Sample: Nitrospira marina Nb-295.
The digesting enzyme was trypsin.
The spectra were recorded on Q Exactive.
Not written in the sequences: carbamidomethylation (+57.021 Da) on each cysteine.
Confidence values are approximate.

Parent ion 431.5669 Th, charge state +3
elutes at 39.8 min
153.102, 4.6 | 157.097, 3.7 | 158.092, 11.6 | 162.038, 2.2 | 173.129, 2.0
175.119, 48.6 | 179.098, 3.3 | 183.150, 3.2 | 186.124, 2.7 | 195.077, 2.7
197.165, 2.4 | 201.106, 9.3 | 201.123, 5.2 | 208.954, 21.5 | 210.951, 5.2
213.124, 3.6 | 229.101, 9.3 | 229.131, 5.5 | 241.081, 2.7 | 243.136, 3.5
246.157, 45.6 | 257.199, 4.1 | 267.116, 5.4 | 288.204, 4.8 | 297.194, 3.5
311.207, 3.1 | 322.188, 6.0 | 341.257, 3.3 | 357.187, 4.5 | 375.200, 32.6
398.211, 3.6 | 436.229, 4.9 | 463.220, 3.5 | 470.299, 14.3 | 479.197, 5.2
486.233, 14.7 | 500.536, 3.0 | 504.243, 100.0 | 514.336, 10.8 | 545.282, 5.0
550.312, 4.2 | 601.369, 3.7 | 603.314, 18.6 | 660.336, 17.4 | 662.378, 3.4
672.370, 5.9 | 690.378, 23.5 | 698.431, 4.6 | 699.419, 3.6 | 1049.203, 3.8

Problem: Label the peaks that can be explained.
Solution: 157.10 [int. GV], 158.09 [y1-NH3+], 175.12 [y1+], 179.10 [y3-H2O++], 229.13 [y2-NH3+], 243.14 [int. IE], 246.16 [y2+], 341.26 [b3+], 357.19 [y3-H2O+], 375.20 [y3+], 463.22 [int. IEYG], 470.30 [b4+], 486.23 [y4-H2O+], 504.24 [y4+], 603.31 [y5+], 660.34 [y6+], 672.37 [b6-H2O+]

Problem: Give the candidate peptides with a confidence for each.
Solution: {"KVIEYGVEEAR": 0.99}

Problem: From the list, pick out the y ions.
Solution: y1, y2, y3, y4, y5 and y6.

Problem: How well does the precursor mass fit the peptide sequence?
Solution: Against the calculated m/z of 431.5663, the error is +1.3 ppm.

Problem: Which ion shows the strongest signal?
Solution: m/z 504.243 is y4+: the last 4 residues (EEAR), charge 1+.